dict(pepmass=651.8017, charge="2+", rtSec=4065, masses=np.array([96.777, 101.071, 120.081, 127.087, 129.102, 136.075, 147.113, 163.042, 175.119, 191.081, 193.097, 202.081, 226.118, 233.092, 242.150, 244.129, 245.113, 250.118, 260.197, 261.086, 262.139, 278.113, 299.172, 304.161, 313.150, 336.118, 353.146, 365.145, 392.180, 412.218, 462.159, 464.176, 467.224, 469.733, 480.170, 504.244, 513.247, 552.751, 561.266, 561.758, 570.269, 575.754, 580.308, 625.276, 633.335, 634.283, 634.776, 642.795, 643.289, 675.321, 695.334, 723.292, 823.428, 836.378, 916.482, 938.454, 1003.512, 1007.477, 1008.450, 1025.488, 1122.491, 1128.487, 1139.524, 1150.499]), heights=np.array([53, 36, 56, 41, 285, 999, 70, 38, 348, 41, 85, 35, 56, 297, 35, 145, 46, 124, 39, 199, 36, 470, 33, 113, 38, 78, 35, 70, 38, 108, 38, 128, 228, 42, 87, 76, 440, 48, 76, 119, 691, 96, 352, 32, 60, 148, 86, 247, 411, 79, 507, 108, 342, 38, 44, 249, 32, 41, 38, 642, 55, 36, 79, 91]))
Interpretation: YNSDKDLYER, 99%
Mods: none
Error: +0.0 ppm
Explained intensity: 77%
Backbone bonds with an ion: 9 of 9
Measured neutral mass: 1301.589 Da
Peak identities:
ion	m/z
imm(Y)	136.075
y1	175.119
internal NS	202.081
internal DK	244.129
a2	250.118
b2-NH3	261.086
b2	278.113
y2	304.161
b6-H2O(2+)	353.146
b3	365.145
internal DLY	392.180
y6(2+)	412.218
b4-H2O	462.159
y3	467.224
y7(2+)	469.733
b4	480.170
y8-H2O(2+)	504.244
y8(2+)	513.247
y9-H2O(2+)	561.266
y9-NH3(2+)	561.758
y9(2+)	570.269
y4	580.308
parent-H2O(2+)	642.795
parent-NH3(2+)	643.289
y5	695.334
b6	723.292
y6	823.428
b7	836.378
y7	938.454
y8-H2O	1007.477
y8	1025.488
b9	1128.487
y9	1139.524

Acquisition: The sample: organism: Synechococcus; treatment: cyanophage infection. The digest was prepared with trypsin. MS2 spectra: HCD, acquired on Q Exactive.